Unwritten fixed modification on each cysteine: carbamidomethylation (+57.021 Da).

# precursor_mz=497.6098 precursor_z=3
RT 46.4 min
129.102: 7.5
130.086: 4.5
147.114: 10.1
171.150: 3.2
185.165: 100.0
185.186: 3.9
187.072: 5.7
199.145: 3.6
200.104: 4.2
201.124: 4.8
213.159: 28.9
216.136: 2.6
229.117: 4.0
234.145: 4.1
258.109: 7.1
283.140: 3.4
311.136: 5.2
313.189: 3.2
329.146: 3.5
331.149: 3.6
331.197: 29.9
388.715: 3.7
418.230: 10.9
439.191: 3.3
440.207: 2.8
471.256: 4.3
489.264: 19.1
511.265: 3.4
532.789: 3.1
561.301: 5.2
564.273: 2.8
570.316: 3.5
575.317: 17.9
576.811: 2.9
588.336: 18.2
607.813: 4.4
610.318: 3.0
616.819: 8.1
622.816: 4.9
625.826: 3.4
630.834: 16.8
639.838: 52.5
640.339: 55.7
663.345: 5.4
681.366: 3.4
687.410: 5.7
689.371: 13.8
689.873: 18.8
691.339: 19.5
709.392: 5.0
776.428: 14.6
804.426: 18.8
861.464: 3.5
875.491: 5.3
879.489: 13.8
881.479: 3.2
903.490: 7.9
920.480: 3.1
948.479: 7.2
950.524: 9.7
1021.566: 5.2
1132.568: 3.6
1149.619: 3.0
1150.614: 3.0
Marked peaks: no ion series assigned
Hits: not identified
Precursor neutral mass: 1489.808 Da

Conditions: The study covers Lathyrus oleraceus and Aspergillus oryzae RIB40. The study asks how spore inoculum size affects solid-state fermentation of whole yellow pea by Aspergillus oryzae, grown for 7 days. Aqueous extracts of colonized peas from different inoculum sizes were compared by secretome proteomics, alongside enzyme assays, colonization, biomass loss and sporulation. Sample conditions: material: aqueous extract of colonized pea; time: 7 days; medium: whole yellow pea (solid-state fermentation). Digestion was done with trypsin. Recorded on Orbitrap Exploris 480.